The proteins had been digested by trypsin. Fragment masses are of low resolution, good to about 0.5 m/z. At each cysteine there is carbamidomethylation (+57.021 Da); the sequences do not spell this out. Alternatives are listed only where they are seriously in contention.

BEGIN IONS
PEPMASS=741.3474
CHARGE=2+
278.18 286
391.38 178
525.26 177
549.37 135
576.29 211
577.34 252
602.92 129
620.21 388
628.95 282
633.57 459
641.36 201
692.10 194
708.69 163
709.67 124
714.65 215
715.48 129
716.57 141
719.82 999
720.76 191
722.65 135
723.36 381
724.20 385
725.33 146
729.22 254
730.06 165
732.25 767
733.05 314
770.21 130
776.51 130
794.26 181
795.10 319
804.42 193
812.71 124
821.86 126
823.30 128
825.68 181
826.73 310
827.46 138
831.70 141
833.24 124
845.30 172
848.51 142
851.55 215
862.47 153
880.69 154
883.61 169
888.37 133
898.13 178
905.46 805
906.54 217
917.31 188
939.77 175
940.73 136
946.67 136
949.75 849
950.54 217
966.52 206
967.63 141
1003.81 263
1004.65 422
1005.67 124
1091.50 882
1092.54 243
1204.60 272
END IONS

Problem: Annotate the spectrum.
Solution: 620.21 (y5), 848.51 (y7), 905.46 (y8), 1091.50 (y9), 1204.60 (y10), 602.92 (y10++), 278.18 (b2), 391.38 (b3), 577.34 (b4), 862.47 (b7), 549.37 (a4), 732.25 (parent-H2O++), 906.54 (y8 M+1)

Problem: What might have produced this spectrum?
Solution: YNIWGEVTEENK
Reliability: firm, 99%

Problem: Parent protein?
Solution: Cation/H+ exchanger transmembrane domain-containing protein (A0A8W8J1N3), residues 119 to 130 (shared; other genes: 1).

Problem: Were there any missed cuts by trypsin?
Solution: None were missed.

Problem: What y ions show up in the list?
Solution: y5, y7, y8, y9 and y10.

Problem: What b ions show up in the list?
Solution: b2, b3, b4 and b7.